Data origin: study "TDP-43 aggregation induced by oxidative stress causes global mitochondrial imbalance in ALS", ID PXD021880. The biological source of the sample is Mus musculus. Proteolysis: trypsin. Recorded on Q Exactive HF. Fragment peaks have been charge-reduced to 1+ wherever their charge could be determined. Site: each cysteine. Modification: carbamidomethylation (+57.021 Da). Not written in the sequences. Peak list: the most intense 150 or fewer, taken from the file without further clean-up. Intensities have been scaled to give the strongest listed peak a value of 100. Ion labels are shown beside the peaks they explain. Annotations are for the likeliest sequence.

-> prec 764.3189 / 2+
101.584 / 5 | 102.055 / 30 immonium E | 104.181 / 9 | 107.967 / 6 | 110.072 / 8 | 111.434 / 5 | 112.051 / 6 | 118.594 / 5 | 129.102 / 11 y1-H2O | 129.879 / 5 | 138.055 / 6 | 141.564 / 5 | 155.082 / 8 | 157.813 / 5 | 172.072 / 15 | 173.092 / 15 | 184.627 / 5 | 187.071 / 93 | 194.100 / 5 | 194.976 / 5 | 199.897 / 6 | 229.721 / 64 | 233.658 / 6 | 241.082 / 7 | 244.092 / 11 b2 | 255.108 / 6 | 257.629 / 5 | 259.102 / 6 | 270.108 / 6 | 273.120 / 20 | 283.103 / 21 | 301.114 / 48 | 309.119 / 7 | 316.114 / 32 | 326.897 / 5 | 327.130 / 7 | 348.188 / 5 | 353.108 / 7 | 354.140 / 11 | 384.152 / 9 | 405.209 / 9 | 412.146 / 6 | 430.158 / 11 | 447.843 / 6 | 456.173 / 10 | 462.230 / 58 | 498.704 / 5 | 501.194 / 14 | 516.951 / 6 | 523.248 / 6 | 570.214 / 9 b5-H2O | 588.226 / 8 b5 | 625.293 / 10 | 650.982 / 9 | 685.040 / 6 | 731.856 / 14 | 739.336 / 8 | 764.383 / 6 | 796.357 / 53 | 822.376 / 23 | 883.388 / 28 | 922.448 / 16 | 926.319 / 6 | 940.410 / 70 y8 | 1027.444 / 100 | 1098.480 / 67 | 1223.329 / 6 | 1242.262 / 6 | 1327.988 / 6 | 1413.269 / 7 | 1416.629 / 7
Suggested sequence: NESEQELDSMAM[Oxidation]K
Reliability: 30%
Next best: NESEQELDSM[Oxidation]AMK - 30%
The fragments leave the site open.